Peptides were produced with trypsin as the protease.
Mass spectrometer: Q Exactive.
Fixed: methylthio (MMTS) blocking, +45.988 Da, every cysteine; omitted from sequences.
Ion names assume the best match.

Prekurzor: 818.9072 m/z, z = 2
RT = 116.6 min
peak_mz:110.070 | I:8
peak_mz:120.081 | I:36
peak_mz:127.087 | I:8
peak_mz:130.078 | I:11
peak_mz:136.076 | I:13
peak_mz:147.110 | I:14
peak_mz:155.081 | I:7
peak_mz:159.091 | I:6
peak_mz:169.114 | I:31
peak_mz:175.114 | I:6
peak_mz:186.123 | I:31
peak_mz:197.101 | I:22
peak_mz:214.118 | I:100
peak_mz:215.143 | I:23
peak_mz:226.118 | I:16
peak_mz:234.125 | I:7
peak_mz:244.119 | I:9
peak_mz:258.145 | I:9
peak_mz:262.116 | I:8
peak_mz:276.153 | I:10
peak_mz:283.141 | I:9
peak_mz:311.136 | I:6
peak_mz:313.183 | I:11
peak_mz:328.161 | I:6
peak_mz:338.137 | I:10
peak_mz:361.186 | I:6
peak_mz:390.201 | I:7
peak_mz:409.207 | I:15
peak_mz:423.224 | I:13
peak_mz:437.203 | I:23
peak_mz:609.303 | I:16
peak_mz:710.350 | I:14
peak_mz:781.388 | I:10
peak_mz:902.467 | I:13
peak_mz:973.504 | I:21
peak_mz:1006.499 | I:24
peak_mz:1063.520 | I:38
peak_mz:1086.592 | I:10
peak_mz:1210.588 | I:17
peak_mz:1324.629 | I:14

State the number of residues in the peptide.
Number of residues: 14.

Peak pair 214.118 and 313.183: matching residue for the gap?
For a gap of 99.065, the match is valine (V), with residue mass 99.068.

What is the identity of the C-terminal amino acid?
K (lysine).

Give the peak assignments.
m/z 214.118: b2
m/z 1063.520: y9
m/z 120.081: imm(F)
m/z 186.123: a2
m/z 1006.499: y8
m/z 1210.588: y10
m/z 226.118: internal PQ
m/z 609.303: y4
m/z 710.350: y5
m/z 1324.629: y11
m/z 423.224: y3
m/z 313.183: b3
m/z 276.153: y2
m/z 781.388: y6
m/z 258.145: y2-H2O
m/z 283.141: internal GPQ
m/z 127.087: internal GP-CO
m/z 262.116: internal NF
m/z 234.125: internal NF-CO
m/z 155.081: internal GP
m/z 159.091: imm(W)
m/z 328.161: internal NVN
m/z 361.186: internal VNF

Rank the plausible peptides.
1. VNVNFGPQATWFEK (99%)

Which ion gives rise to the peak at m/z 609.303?
The peak at m/z 609.303 comes from y4, that is, the last 4 residues (WFEK), charge 1+.